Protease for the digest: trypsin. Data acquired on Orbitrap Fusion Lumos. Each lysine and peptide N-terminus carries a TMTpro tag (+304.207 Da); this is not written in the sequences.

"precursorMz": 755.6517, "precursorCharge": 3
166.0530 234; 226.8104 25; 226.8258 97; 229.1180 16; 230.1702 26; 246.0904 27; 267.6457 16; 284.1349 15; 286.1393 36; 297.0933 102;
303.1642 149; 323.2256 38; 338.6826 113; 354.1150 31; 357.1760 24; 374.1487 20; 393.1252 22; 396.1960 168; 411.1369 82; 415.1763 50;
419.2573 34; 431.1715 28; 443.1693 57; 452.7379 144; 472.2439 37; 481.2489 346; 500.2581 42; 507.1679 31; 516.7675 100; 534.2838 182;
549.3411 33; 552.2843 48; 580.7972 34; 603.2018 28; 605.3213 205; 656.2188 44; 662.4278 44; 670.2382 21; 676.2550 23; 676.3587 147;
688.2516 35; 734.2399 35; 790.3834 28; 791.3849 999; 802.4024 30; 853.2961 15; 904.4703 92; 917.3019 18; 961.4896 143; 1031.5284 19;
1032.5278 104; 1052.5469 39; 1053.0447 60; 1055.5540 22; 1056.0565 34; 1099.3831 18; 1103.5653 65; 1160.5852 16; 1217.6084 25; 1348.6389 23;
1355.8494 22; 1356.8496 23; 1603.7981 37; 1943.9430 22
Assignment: NDAADLGAAGGMGGM[+15.9949]GGMGGMM[+15.9949], strong, 85%; else NDAADLGAAGGMGGM[+15.9949]GGMGGM[+15.9949]M, very weak, 5%
The fragments leave the site open.
Formula: C81[13C]7H146N24[15N]2O33S5 | Precursor error: +0.4 ppm | Matched intensity: 55% | Cleavages seen: 17 of 21 | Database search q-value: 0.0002 | Precursor neutral mass: 2263.933 Da | Order not fixed by the main ion series: G13-M15, G16-M18
Interpreted peaks (first sequence):
mz,ion
166.0530,y1
297.0933,y2
354.1150,y3
411.1369,y4
656.2188,y7
917.3019,y10
419.2573,b1
534.2838,b2
605.3213,b3
676.3587,b4
791.3849,b5
904.4703,b6
961.4896,b7
1032.5278,b8
1103.5653,b9
1160.5852,b10
1217.6084,b11
1348.6389,b12
393.1252,y4-H2O
853.2961,y10-CH4SO
229.1180,DL internal
246.0904,GGM internal
286.1393,DLG internal
357.1760,ADLG internal